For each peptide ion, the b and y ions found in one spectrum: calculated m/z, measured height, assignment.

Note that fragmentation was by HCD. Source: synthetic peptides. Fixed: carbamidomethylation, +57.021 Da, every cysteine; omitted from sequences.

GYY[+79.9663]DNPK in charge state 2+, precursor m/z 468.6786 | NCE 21
147.113 2 y1
221.092 23 b2
244.166 12 y2
358.208 8 y3
440.168 39 y6²⁺
464.122 9 b3
473.235 14 y4
579.149 6 b4
693.192 6 b5
716.265 100 y5

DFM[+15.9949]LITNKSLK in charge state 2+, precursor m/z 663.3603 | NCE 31
147.113 35 y1
260.197 10 y2
263.103 27 b2
347.229 18 y3
402.253 2 y7²⁺
410.138 92 b3
458.795 3 y8²⁺
475.324 8 y4
523.222 28 b4
532.313 43 y9²⁺
589.367 17 y5
590.308 2 b10²⁺
605.847 19 y10²⁺
636.306 10 b5
690.414 100 y6
737.354 3 b6
803.499 83 y7
916.583 73 y8
1063.618 14 y9
1066.524 7 b9

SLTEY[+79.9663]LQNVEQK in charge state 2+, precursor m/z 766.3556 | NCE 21
147.113 7 y1
201.123 10 b2
275.171 8 y2
302.171 8 b3
404.214 23 y3
431.214 5 b4
503.282 8 y4
615.774 9 y9²⁺
617.325 21 y5
666.298 100 y10²⁺
674.243 11 b5
722.840 1 y11²⁺
745.384 17 y6
787.327 7 b6
858.468 16 y7
915.386 9 b7
1029.429 5 b8
1101.498 19 y8
1128.497 15 b9
1230.540 11 y9
1257.540 4 b10
1331.588 11 y10
1385.599 4 b11

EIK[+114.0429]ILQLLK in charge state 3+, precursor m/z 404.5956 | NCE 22
147.113 17 y1
187.144 1 y3²⁺
243.134 6 b2
251.173 6 y4²⁺
260.197 17 y2
307.715 20 y5²⁺
356.224 16 b5²⁺
364.257 4 y6²⁺
373.281 41 y3
485.326 45 y7²⁺
501.340 100 y4
541.868 3 y8²⁺
598.356 6 b4
614.424 77 y5
711.440 2 b5
727.508 11 y6

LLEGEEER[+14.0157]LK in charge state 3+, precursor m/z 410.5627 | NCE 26
147.113 5 y1
227.175 13 b2
260.197 2 y2
280.182 1 y4²⁺
344.703 3 y5²⁺
409.224 3 y6²⁺
430.314 6 y3
437.735 40 y7²⁺
502.256 100 y8²⁺
558.798 73 y9²⁺
688.399 12 y5
817.441 4 y6
874.463 20 y7
970.484 1 b8
1003.505 3 y8